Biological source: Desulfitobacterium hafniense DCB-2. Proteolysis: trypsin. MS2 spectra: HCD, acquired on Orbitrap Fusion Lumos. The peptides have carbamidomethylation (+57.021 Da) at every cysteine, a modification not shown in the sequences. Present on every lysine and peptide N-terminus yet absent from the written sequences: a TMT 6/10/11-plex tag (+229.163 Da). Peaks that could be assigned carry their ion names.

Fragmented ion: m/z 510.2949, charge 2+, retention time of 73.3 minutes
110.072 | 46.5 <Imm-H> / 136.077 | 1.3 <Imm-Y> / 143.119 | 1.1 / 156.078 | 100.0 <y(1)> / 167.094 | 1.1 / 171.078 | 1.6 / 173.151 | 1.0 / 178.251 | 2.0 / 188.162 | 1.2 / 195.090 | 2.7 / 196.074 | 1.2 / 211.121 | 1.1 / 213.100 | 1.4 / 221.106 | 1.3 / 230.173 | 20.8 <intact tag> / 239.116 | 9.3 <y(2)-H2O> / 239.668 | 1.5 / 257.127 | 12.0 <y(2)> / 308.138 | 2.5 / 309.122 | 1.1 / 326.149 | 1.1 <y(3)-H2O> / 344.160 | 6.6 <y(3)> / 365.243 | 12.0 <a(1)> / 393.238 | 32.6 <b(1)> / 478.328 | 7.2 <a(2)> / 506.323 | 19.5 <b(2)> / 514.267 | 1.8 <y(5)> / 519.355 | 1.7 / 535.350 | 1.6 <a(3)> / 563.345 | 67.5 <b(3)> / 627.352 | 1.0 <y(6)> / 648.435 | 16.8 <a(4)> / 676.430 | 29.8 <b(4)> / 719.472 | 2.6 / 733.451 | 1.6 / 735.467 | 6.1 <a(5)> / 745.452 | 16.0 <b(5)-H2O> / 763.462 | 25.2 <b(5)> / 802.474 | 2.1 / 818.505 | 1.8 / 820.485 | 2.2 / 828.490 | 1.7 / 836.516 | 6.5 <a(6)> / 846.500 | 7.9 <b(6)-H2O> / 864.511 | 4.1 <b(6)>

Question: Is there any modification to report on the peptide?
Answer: No reportable modification.

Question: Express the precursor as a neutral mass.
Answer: The expression (m/z − 1.00728) × 2 evaluates to 1018.575 Da.

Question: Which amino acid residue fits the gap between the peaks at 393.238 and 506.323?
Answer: Observed difference: 113.085. Matching residue: leucine or isoleucine (L/I). Residue mass: 113.084.

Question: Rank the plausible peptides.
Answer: YIGISTH, probability 99%